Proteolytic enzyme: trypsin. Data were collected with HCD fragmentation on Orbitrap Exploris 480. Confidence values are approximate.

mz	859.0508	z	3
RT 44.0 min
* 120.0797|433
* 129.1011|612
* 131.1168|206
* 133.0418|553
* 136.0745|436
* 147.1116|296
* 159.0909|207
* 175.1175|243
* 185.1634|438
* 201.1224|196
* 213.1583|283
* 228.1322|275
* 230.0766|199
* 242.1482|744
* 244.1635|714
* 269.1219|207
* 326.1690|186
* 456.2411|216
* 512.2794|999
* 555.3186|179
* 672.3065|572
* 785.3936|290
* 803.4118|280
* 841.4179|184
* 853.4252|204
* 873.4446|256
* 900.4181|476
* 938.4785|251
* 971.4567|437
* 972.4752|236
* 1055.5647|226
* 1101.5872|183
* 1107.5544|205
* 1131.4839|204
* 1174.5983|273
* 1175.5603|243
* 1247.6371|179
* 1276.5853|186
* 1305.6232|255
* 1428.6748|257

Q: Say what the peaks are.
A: y5 (512.2794), b2 (242.1482), y2 (244.1635), y1-H2O (129.1011), y6 (672.3065), imm. C(cam) (133.0418), y8 (900.4181), y9 (971.4567), y1 (147.1116), y7 (785.3936), b4 (456.2411), internal PGN (269.1219), y10 (1131.4839)

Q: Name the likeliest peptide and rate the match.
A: IQVDVLDC[Carbamidomethyl]LGC[Carbamidomethyl]GNC[Carbamidomethyl]ADIC[Carbamidomethyl]PGNPK, probability 99%

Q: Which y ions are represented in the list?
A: y1, y2, y5, y6, y7, y8, y9 and y10.